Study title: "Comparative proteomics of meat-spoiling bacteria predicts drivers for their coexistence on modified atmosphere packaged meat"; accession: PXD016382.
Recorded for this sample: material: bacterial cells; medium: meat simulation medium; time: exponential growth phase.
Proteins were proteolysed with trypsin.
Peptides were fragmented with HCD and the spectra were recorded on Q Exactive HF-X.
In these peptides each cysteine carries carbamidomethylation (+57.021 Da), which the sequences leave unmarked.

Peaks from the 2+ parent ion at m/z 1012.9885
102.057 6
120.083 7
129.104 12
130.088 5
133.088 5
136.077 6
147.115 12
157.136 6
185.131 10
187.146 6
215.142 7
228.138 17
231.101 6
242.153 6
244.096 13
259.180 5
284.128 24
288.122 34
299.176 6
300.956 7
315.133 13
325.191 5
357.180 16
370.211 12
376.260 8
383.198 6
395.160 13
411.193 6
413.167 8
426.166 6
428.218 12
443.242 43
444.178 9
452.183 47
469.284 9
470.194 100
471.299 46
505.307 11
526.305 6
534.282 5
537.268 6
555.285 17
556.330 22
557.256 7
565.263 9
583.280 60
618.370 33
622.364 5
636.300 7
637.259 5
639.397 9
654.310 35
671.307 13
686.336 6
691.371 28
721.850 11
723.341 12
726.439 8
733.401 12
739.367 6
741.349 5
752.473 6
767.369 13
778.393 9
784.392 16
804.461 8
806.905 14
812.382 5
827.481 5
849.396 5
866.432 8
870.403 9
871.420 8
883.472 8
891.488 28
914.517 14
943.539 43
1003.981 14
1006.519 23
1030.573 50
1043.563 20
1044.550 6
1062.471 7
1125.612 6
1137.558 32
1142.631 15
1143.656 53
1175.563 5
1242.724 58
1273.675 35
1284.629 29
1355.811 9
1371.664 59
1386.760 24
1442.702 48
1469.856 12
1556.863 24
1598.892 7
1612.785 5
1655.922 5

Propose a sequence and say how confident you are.
1. [Gln->pyro-Glu]-QATEGLASFMDSLGEETKK | high

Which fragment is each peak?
[(147.115, "y1"), (376.260, "y3"), (505.307, "y4"), (691.371, "y6"), (804.461, "y7"), (891.488, "y8"), (1006.519, "y9"), (1137.558, "y10"), (1284.629, "y11"), (1371.664, "y12"), (686.336, "y12++"), (1442.702, "y13"), (721.850, "y13++"), (778.393, "y14++"), (806.905, "y15++"), (871.420, "y16++"), (284.128, "b3"), (413.167, "b4"), (470.194, "b5"), (583.280, "b6"), (654.310, "b7"), (741.349, "b8"), (129.104, "y1-H2O"), (130.088, "y1-NH3"), (395.160, "b4-H2O"), (452.183, "b5-H2O"), (565.263, "b6-H2O"), (636.300, "b7-H2O"), (723.341, "b8-H2O"), (870.403, "b9-H2O"), (555.285, "a6"), (1003.981, "p-H2O++"), (157.136, "int. LA-CO"), (185.131, "int. LA"), (231.101, "int. TE"), (242.153, "int. GLA"), (288.122, "int. TEG"), (102.057, "Imm-E"), (120.083, "Imm-F")]

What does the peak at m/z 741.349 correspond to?
m/z 741.349, ion b8, the first 8 residues (QATEGLAS), charge 1+.

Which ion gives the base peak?
The peak at m/z 470.194 is b5: the first 5 residues (QATEG), charge 1+.

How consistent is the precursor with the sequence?
Theoretical m/z = 1012.9777, thus error = +10.7 ppm.